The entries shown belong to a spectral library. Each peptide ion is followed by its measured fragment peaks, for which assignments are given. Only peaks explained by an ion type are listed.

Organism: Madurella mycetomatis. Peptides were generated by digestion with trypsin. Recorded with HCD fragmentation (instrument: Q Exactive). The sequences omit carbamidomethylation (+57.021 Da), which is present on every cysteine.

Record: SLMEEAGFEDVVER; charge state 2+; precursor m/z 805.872
173.13 79 a2
175.12 59 y1
201.12 57 b2
233.10 16 int. ME-CO
259.09 14 int. EE
261.09 29 int. ME
390.13 21 int. MEE
502.30 59 y4
617.32 26 y5
746.37 26 y6
893.44 21 y7
950.46 100 y8
1021.50 80 y9
1150.54 47 y10
1261.58 13 y11-H2O
1279.58 36 y11
Conf.: 99%

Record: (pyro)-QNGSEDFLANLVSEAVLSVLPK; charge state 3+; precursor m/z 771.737
209.06 48 b2-NH3
226.08 41 b2
244.17 100 y2
266.08 23 b3-NH3
283.10 21 b3
288.12 31 int. SEA
299.17 20 int. LAN
353.11 34 b4-NH3
357.25 26 y3
370.14 19 b4
387.19 20 int. VSEA
481.17 31 b5-H2O
482.15 29 b5-NH3
543.35 42 y5
596.19 29 b6-H2O
597.18 25 b6-NH3
614.21 84 b6
656.43 20 y6
743.26 18 b7-H2O
755.50 19 y7
761.28 28 b7
826.53 27 y8
856.35 22 b8-H2O
874.37 20 b8
1042.61 41 y10
1172.52 28 b11
Conf.: 99%